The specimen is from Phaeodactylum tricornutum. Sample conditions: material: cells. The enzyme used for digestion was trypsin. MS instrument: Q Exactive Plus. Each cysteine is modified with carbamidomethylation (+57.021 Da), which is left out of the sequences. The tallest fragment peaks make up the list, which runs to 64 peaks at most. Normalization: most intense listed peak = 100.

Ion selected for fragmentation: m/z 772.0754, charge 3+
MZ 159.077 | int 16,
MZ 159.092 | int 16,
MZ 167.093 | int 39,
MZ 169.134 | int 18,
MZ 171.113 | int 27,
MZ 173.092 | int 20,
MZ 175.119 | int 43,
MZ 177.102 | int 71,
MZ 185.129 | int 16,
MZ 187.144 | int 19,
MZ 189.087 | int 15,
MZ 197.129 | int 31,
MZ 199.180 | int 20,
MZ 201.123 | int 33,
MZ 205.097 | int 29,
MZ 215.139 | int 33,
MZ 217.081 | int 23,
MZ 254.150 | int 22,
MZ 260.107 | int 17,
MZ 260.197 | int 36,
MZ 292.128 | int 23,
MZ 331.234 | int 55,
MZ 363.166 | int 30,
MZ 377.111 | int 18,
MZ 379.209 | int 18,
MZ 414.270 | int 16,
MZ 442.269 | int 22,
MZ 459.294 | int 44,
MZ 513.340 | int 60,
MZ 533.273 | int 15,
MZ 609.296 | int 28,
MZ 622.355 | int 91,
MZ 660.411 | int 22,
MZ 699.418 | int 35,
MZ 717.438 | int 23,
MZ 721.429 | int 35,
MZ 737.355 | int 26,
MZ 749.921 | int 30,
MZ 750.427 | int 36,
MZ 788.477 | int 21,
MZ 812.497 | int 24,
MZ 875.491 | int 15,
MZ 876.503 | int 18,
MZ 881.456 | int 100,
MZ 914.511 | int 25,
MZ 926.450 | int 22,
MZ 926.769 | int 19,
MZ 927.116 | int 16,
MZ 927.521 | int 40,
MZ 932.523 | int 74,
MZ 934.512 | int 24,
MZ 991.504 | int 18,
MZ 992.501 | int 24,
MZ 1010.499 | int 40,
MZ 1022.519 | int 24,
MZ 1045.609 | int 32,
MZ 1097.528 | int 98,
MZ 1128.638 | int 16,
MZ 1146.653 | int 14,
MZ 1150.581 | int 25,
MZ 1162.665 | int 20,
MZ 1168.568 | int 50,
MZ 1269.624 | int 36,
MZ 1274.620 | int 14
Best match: KTIAVFGASGLTASECVYQALK [firm, 99%]
Modifications: only the fixed ones
Chemical formula: C103H168N26O32S
Calculated monoisotopic mass: 2313.2039 Da
Share of listed intensity explained: 69%
Cleavages seen: 17 of 21
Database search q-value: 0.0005
Source protein: Uncharacterized protein (PTTT1_LOCUS1593, A0A8J9X031)
Residues: 43-64
Observed mass: 2313.204 Da
Cleavage: one end was not made by the enzyme
Order not shown by the fragments: K1-A4, L21-K22
Fragment ions: 881.456 -> y7 | 1097.528 -> y9 | 622.355 -> y5 | 932.523 -> b10 | 177.102 -> internal FG-CO | 513.340 -> b5 | 331.234 -> y3 | 1168.568 -> y10 | 459.294 -> y4 | 1010.499 -> y8 | 260.197 -> y2 | 1269.624 -> y11 | 721.429 -> y6 | 699.418 -> b7-H2O | 215.139 -> internal TI | 1045.609 -> b11 | 197.129 -> internal TI-H2O | 363.166 -> internal YQA | 205.097 -> internal FG | 171.113 -> internal AV | 914.511 -> b10-H2O | 992.501 -> b19^2 | 292.128 -> internal YQ | 717.438 -> b7 | 217.081 -> internal SE | 442.269 -> y4-NH3 | 660.411 -> b6 | 788.477 -> b8 | 173.092 -> internal TA | 187.144 -> internal TI-CO | 377.111 -> internal SEC | 260.107 -> internal CV | 185.129 -> internal IA | 414.270 -> b4 | 159.077 -> internal AS | 1128.638 -> b12-H2O | 875.491 -> b9 | 189.087 -> internal SE-CO | 1146.653 -> b12